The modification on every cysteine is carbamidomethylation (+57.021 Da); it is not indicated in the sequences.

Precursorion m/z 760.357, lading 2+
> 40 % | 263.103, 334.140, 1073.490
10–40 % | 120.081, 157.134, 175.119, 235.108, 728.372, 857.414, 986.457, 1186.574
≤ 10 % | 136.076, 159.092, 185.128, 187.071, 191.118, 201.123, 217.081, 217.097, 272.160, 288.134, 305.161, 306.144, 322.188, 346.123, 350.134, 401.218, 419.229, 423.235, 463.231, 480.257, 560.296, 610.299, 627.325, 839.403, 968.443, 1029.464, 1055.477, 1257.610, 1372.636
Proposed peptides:
1. FDAISEETFGTFR (prob. 99%)
Elemental formula: C69H98N16O23 | Theoretical neutral mass: 1518.6991 Da | Cleavages seen: 12 of 12 | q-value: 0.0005 | Protein match: Brain tumor protein (LOC118263815, A0A2H1W710) | Residues: 366-378 | Taxon: Spodoptera frugiperda | Stretches of unproven order: none
Peak identities:
* 175.119 = y1
* 322.188 = y2
* 423.235 = y3
* 480.257 = y4
* 627.325 = y5
* 728.372 = y6
* 857.414 = y7
* 986.457 = y8
* 1073.490 = y9
* 1186.574 = y10
* 1257.610 = y11
* 1372.636 = y12
* 263.103 = b2
* 334.140 = b3
* 305.161 = y2-NH3
* 463.231 = y4-NH3
* 610.299 = y5-NH3
* 839.403 = y7-H2O
* 968.443 = y8-H2O
* 1055.477 = y9-H2O
* 235.108 = a2
* 306.144 = a3
* 157.134 = int. AI-CO
* 185.128 = int. AI
* 187.071 = int. DA
* 201.123 = int. IS
* 217.081 = int. SE
* 272.160 = int. AIS
* 346.123 = int. SEE
* 120.081 = immonium F

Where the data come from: Species listed for the study: Spodoptera frugiperda and Trichoplusia ni. Experimental condition: strain: Sf21; material: cells; extract: tryptic peptides, high pH reversed-phase prefractionated; method: MaxQuant Andromeda peak list, HCD FTMS. The proteins had been digested by trypsin. Where isotope peaks gave a fragment's charge, it was converted to its singly charged m/z.